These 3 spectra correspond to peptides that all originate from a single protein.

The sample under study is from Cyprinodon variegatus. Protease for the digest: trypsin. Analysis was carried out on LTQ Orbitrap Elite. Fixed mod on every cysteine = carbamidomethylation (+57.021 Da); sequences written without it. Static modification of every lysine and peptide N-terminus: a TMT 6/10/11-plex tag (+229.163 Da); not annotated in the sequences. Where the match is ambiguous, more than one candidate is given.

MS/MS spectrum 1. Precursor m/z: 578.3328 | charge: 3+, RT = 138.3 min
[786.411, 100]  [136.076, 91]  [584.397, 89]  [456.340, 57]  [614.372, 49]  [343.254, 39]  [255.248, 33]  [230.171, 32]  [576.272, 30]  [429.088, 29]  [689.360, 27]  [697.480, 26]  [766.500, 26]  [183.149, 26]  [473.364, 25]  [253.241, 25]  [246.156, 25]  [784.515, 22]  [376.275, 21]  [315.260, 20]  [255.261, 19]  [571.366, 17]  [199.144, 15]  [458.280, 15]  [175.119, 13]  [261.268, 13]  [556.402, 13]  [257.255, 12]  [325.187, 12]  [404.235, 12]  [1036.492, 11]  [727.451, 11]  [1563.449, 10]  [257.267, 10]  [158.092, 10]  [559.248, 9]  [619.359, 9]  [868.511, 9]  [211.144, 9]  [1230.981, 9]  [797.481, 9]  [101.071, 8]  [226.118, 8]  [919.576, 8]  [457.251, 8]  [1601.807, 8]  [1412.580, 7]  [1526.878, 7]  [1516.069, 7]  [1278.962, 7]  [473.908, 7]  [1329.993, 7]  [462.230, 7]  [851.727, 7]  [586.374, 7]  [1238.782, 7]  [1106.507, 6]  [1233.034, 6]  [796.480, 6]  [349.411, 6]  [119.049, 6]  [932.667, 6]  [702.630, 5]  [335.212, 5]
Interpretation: ILQLSYPLNSEAR
How sure: firm
Peak identities: [(786.411, "y7"), (136.076, "imm Y"), (584.397, "b3"), (456.340, "b2"), (343.254, "b1"), (230.171, "whole tag"), (576.272, "y5"), (689.360, "y6"), (697.480, "b4"), (766.500, "b5-H2O"), (183.149, "int. PL-CO"), (246.156, "y2"), (784.515, "b5"), (315.260, "a1"), (175.119, "y1"), (556.402, "a3"), (325.187, "int. PLN"), (158.092, "y1-NH3"), (559.248, "y5-NH3"), (211.144, "int. PL"), (101.071, "imm Q"), (462.230, "y4")]

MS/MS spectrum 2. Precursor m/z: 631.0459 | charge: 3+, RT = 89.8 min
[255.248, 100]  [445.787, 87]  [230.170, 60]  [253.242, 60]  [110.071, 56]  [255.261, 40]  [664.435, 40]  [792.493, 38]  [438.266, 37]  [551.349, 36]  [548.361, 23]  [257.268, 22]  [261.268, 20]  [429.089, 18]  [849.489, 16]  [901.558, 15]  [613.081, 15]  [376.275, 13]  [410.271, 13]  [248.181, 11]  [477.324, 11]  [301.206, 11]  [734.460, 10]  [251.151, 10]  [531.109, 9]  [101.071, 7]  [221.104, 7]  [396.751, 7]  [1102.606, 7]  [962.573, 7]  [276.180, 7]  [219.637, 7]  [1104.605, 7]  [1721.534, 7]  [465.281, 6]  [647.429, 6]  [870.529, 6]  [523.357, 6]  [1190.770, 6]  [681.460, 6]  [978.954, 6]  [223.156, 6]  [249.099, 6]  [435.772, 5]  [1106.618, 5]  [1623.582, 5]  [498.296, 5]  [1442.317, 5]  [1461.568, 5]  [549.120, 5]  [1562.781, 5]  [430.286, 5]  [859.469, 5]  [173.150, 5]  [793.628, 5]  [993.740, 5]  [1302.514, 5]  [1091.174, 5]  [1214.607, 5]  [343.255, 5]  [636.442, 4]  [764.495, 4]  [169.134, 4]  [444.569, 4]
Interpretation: AHLLQHLDSVATK
How sure: firm
Peak identities: [(230.170, "whole tag"), (110.071, "imm H"), (664.435, "b4"), (792.493, "b5"), (438.266, "b2"), (551.349, "b3"), (548.361, "y3"), (849.489, "y6"), (376.275, "y1"), (410.271, "a2"), (477.324, "y2"), (301.206, "b1"), (734.460, "y5"), (101.071, "imm Q"), (396.751, "b5²⁺"), (962.573, "y7"), (276.180, "b3²⁺"), (219.637, "b2²⁺"), (465.281, "b6²⁺"), (647.429, "y4"), (523.357, "a3"), (636.442, "a4"), (764.495, "a5")]

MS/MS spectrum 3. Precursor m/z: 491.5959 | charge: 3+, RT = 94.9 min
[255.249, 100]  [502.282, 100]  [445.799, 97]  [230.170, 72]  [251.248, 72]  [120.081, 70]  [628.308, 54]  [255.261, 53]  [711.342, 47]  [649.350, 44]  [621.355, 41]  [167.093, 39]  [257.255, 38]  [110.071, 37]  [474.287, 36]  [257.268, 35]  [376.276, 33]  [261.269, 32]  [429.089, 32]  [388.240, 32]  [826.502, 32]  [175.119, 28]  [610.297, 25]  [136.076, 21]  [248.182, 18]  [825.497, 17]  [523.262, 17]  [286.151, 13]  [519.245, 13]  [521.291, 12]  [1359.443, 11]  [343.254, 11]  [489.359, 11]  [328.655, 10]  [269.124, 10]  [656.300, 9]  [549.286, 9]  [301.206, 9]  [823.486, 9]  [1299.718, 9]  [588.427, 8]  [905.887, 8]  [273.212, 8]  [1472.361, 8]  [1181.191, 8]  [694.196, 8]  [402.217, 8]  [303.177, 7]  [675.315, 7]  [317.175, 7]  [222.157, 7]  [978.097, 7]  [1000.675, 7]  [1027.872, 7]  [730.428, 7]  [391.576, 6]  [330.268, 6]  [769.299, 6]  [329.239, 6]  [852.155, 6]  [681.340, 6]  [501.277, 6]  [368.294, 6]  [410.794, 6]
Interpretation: ASNFLTSGYQR
How sure: firm
Peak identities: [(502.282, "b3"), (230.170, "whole tag"), (120.081, "imm F"), (711.342, "y6"), (649.350, "b4"), (621.355, "a4"), (474.287, "a3"), (388.240, "b2"), (175.119, "y1"), (610.297, "y5"), (136.076, "imm Y"), (523.262, "y4"), (286.151, "y2-NH3"), (301.206, "b1"), (273.212, "a1"), (303.177, "y2")]

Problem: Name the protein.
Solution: Alpha-2-macroglobulin-P-like (A0A3Q2EBV8).

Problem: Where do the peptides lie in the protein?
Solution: ILQLSYPLNSEAR (112-124), ASNFLTSGYQR (706-716), AHLLQHLDSVATK (853-865).

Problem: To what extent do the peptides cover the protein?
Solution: Coverage = 37/935 residues = 4%.